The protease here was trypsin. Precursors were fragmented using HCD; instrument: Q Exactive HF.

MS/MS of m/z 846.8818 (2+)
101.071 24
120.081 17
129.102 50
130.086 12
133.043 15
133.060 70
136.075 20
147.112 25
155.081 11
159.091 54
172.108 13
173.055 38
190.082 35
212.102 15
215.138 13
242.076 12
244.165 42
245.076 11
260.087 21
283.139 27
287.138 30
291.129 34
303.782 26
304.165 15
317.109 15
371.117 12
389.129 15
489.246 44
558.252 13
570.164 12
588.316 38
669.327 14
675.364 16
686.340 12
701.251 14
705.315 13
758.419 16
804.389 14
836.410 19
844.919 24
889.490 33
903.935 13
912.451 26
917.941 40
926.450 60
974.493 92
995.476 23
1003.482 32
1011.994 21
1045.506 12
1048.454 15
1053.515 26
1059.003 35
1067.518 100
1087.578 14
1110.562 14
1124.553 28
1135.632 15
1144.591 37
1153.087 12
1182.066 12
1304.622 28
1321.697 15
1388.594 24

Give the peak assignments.
129.102: y1-H2O+
130.086: y1-NH3+
133.043: imm C(cam)
147.112: y1+
242.076: b3-H2O+
244.165: y2+
260.087: b3+
371.117: b4-H2O+
389.129: b4+
489.246: y5+
588.316: y6+
701.251: b7-H2O+
758.419: y8+
974.493: y10+
1087.578: y11+
1144.591: y12+
1304.622: y13+

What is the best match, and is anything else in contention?
GSDEC[Carbamidomethyl]GIESGIVGGMPK [99%]

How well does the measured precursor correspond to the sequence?
m/z calculated: 846.8820. Resulting error: -0.3 ppm.